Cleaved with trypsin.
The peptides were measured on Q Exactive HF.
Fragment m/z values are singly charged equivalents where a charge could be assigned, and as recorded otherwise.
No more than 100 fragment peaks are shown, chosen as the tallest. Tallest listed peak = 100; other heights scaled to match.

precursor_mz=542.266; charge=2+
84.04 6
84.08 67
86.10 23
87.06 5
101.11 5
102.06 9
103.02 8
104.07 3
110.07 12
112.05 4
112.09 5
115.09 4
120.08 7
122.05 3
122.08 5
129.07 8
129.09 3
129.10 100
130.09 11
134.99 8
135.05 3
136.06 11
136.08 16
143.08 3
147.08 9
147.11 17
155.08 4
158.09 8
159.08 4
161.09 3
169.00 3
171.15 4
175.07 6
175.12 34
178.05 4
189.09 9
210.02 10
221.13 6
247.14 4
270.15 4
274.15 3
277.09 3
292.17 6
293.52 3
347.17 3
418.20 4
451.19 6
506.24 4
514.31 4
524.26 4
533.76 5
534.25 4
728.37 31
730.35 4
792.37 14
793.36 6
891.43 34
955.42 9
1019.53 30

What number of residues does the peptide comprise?
The peptide has 8 residues.

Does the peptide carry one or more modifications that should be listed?
Yes. Modification(s): oxidation on M6.

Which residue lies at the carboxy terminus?
Arginine, i.e. R.

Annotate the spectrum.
{"175.12": "y1", "451.19": "y3", "792.37": "y6", "955.42": "y7", "292.17": "b2", "158.09": "y1-NH3", "728.37": "y6-CH4SO", "891.43": "y7-CH4SO", "274.15": "b2-H2O", "101.11": "a1", "533.76": "p-NH3++", "84.04": "immonium E-H2O", "84.08": "immonium K-NH3", "86.10": "immonium L/I", "87.06": "immonium N", "102.06": "immonium E", "112.09": "immonium R-NH3", "136.08": "immonium Y"}

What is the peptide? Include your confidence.
KYNNLM[+15.9949]ER - 0.98

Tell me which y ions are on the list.
y1, y3, y6 and y7.

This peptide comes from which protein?
Vacuolar transporter chaperone complex subunit 2 (VTC2, P43585, Saccharomyces cerevisiae), residues 71 to 78.

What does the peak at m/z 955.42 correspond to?
You are looking at y7 at m/z 955.42, which corresponds to the last 7 residues (YNNLMER), charge 1+.